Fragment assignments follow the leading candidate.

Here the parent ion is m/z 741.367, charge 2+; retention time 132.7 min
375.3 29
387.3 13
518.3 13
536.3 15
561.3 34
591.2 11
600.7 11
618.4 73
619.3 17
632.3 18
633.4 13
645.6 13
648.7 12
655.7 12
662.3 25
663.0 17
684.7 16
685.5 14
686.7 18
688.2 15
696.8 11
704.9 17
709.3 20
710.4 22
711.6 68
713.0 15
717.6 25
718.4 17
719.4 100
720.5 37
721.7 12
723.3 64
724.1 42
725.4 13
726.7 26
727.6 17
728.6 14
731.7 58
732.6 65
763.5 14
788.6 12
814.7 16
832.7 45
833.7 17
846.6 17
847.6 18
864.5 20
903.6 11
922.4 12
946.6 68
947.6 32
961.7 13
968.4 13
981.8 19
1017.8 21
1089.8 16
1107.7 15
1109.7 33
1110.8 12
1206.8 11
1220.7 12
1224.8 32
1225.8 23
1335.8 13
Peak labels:
375.3: y3 +LDK
561.3: y4 +W
618.4: y5 +G
719.4: y6 +T
832.7: y7 +I
946.6: y8 +N
1109.7: y9 +Y
1224.8: y10 +D
713.0: y12++ +TV
536.3: b5
763.5: b7 +NI
864.5: b8 +T
1107.7: b10 +GW
1220.7: b11 +L
1335.8: b12 +D
518.3: b5-H2O
632.3: b6-H2O
846.6: b8-H2O
847.6: b8-NH3
903.6: b9-H2O
732.6: parent-H2O++
619.3: y5 isotope
720.5: y6 isotope
833.7: y7 isotope
947.6: y8 isotope
1110.8: y9 isotope
1225.8: y10 isotope
Sequence: GTVDYNITGWLDK
Probability: 99%
PTMs: none; Monoisotopic mass: 1480.7198 Da; Matched intensity: 52%; Bonds covered: 11 of 12; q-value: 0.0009; Measured neutral mass: 1480.719 Da

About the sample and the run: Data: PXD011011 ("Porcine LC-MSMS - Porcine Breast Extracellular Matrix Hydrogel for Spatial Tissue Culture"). Taxonomy: Sus scrofa domesticus. Conditions of this sample: material: decellularized breast fatty tissue extracellular matrix. Enzymatic digestion was performed using trypsin. Instrument: LTQ Orbitrap Elite. Fragments were measured at unit resolution, so match them within 0.5 m/z.